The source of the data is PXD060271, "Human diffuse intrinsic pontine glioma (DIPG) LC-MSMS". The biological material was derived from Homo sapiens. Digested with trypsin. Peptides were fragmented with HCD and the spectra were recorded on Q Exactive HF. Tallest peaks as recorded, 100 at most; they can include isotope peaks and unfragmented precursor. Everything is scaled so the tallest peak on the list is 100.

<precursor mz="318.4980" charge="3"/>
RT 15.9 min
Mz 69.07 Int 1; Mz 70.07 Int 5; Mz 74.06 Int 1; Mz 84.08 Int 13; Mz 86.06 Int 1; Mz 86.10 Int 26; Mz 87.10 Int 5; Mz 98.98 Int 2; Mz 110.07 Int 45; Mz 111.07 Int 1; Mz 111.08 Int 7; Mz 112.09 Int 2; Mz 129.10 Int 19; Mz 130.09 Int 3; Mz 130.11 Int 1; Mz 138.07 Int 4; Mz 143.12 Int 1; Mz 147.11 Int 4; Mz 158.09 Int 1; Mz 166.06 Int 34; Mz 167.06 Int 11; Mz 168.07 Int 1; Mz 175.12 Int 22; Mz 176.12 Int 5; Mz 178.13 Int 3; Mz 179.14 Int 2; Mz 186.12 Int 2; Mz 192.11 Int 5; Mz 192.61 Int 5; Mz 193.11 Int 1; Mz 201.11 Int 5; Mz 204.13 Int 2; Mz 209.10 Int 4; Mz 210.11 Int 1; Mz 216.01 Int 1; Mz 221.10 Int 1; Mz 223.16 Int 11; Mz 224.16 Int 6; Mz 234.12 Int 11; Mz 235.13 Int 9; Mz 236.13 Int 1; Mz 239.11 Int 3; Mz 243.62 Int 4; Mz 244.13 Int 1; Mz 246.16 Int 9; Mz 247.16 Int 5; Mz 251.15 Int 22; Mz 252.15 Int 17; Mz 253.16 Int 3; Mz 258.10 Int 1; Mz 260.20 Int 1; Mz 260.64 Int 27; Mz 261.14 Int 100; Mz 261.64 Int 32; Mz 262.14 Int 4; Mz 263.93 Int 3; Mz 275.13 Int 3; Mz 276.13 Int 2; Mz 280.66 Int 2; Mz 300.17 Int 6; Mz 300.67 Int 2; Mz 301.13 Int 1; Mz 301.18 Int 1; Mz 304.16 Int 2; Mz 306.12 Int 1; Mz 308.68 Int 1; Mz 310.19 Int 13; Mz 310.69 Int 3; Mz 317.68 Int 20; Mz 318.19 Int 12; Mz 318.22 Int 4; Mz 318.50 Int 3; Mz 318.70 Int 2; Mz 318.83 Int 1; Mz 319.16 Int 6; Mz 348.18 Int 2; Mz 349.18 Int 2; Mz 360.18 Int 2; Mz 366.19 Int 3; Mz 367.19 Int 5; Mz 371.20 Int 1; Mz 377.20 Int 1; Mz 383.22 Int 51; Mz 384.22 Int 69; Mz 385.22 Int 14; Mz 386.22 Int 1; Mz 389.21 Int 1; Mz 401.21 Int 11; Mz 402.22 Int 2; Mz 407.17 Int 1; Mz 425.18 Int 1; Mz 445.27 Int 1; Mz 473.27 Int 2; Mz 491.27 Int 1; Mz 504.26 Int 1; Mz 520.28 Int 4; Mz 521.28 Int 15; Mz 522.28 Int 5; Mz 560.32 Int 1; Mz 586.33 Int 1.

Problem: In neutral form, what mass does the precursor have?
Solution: The value is 952.472 Da, the product of (m/z − 1.00728) and 3.

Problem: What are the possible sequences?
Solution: HTEGKPER, 98%

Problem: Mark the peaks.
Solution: 70.07 immonium P, 74.06 immonium T, 84.08 immonium K-NH3, 110.07 immonium H, 111.08 immonium H iso1, 112.09 immonium R-NH3, 158.09 y1-NH3, 175.12 y1, 176.12 y1 iso1, 201.11 y3++, 221.10 b2-H2O, 239.11 b2, 304.16 y2, 318.50 precursor+++, 318.83 precursor+++ iso1, 349.18 y6-H2O++, 401.21 y3, 402.22 y3 iso1, 407.17 b4-H2O, 425.18 b4, 586.33 y5